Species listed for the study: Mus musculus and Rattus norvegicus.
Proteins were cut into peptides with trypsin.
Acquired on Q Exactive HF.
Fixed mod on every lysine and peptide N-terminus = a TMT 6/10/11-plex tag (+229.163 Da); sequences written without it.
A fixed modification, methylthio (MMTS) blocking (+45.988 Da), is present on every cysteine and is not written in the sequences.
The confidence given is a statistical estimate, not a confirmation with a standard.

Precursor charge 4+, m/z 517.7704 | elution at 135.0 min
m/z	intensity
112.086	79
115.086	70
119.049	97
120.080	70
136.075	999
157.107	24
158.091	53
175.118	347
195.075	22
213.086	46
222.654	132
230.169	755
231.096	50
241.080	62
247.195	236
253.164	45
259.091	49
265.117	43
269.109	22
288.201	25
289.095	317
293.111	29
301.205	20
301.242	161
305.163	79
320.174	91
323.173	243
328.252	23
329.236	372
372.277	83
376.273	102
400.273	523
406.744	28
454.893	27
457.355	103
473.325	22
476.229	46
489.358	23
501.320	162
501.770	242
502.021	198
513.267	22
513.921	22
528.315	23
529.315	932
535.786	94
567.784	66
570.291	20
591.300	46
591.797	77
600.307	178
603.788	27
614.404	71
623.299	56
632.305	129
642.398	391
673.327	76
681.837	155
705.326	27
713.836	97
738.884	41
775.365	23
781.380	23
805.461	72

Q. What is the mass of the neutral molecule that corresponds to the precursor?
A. In daltons, 2067.052, from (m/z − 1.00728) × 4.

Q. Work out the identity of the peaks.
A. y1 +R at 175.12, y3++ +LR at 222.65, y8++ at 567.78, y9++ +E at 632.31, y10++ +Y at 713.84, y10+++ at 476.23, y11+++ +L at 513.92, b1 +V at 329.24, b2 +A at 400.27, b3 +E at 529.32, b4 +L at 642.40, b5 +Y at 805.46, y1-H2O at 157.11, y1-NH3 at 158.09, y8-CH4SO++ at 535.79, y9-CH4SO++ at 600.31, y9-H2O++ at 623.30, y10-CH4SO++ at 681.84, y10-NH3++ at 705.33, a1 at 301.24, a2 at 372.28, a3 at 501.32, a4 at 614.40, precursor-CH4SO++++ at 501.77, precursor-H2O++++ at 513.27, int EE-CO at 231.10, int EE-H2O at 241.08, int EE at 259.09, int YE-CO at 265.12, int YE at 293.11, immonium R-NH3 at 112.09, immonium Y at 136.08, cleaved tag at 230.17, precursor-CH4SO++++ isotope at 502.02

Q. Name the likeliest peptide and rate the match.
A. {"VAELYEEEM[+15.9949]RELRR": 0.99}

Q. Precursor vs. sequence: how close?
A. Referenced to the computed m/z of 517.7728, the error is -4.7 ppm.